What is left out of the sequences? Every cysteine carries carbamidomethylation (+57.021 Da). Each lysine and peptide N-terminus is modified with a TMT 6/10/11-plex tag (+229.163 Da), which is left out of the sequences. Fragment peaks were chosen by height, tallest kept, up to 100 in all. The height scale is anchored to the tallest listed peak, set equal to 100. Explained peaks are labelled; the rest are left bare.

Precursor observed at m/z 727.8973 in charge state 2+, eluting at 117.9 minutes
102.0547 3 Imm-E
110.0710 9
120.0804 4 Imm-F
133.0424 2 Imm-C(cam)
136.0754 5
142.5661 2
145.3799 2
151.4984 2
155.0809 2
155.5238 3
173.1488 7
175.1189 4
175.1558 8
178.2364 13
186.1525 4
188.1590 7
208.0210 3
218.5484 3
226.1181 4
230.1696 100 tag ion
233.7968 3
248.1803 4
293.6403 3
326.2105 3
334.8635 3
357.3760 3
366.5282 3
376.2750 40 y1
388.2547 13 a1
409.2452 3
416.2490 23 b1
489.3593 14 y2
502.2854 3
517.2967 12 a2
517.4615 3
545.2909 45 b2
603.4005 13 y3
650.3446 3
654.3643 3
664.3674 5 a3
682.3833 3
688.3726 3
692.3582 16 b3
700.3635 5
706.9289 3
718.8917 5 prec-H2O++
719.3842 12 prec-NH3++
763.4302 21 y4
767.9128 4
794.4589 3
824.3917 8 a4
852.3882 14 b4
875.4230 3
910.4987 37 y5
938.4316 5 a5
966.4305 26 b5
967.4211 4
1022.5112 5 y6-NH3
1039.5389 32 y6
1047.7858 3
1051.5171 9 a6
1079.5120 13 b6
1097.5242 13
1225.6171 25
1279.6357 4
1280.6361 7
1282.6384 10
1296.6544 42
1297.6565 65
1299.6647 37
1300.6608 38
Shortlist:
* WEFCNLK [firm]
Mods: only the fixed ones | Molecular formula: C62[13C]8H105N13[15N]2O16S | Error: +0.5 ppm | Explained intensity: 55% | Bonds covered: 6 of 6 | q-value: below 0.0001 | Protein's organism: Felis catus

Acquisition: Biological source: Felis catus. Recorded for this sample: material: kidney cortex. enzyme=trypsin. Mass spectrometer: Orbitrap Fusion Lumos.